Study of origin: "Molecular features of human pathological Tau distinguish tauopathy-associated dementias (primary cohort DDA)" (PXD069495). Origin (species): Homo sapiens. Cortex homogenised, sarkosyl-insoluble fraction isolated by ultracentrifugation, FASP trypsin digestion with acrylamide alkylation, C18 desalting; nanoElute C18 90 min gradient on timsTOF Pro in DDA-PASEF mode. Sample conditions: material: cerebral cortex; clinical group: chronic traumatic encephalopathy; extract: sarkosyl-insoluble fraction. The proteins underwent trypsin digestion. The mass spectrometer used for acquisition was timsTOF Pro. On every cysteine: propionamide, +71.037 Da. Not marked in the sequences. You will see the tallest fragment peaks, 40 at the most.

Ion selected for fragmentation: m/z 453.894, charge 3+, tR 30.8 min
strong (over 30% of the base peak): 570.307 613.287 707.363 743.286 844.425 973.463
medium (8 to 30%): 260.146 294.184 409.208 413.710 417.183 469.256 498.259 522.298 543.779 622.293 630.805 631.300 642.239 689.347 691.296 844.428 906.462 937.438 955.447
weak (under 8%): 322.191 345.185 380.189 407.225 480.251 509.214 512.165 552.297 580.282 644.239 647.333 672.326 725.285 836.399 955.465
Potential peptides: {"VCIEHHTFFR": "99%"}
Elemental formula: C62H90N18O15S | Calculated mass: 1358.6554 Da | Bonds covered: 8 of 9 | From protein: Band 4.1-like protein 1 (EPB41L1, Q9H4G0) | Precursor neutral mass: 1358.660 Da | Stretches of unproven order: F9-R10
Ion assignments: 707.363 (y5), 570.307 (y4), 844.425 (y6), 973.463 (y7), 622.293 (y9-NH3 2+), 689.347 (y5-H2O), 469.256 (y3), 417.183 (int. CIE), 955.447 (y7-H2O), 543.779 (y8 2+), 630.805 (y9 2+), 413.710 (y6-H2O 2+), 552.297 (y4-H2O), 345.185 (y5-H2O 2+), 322.191 (y2)